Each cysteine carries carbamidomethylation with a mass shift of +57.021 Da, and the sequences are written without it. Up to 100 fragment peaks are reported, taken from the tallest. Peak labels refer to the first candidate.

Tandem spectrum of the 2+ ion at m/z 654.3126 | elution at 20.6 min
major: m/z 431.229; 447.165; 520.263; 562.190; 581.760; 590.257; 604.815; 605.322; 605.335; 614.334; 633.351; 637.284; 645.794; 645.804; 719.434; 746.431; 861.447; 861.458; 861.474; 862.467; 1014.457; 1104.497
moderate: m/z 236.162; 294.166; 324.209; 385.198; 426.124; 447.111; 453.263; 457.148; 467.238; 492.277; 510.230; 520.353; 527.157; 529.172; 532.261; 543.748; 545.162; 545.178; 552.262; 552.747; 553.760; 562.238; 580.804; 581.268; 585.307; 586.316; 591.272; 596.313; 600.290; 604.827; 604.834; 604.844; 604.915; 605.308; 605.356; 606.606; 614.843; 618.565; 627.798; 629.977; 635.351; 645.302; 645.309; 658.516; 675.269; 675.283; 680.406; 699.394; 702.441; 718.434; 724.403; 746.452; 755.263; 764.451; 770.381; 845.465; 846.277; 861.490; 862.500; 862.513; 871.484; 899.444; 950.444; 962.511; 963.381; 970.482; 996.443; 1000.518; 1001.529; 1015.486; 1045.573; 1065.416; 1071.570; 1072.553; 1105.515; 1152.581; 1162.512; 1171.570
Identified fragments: 294.166 is b2, 431.229 is b7(2+), 447.165 is y3, 520.263 is b4, 529.172 is internal IDY(ph)G, 543.748 is b8-H2O(2+), 545.162 is y4-NH3, 552.747 is b8(2+), 562.190 is y4, 581.268 is b9(2+), 605.322 is precursor-H3PO4(2+), 605.356 is a5, 633.351 is b5, 645.302 is precursor-H2O(2+), 645.794 is precursor-NH3(2+), 675.269 is y5, 718.434 is a6, 746.431 is b6, 861.458 is b7, 996.443 is y8-H2O, 1014.457 is y8, 1104.497 is b8
Hits:
1. HRPELIDY(ph)GK	very high
Elemental formula: C55H87N16O19P | Calculated mass: 1306.6071 Da | Precursor error: +2.7 ppm | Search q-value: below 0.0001 | Protein's organism: Homo sapiens | Measured neutral mass: 1306.611 Da | Order not shown by the fragments: H1-R2, P3-E4

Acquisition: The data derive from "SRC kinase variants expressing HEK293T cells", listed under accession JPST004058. Biological source: Homo sapiens. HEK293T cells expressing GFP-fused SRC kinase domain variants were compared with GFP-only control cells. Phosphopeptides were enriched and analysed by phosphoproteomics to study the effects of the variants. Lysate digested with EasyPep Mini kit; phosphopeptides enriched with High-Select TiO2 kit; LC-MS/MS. Recorded for this sample: strain: HEK293T; material: cell lysate; extract: TiO2 phosphopeptide enrichment. The sample was digested using trypsin.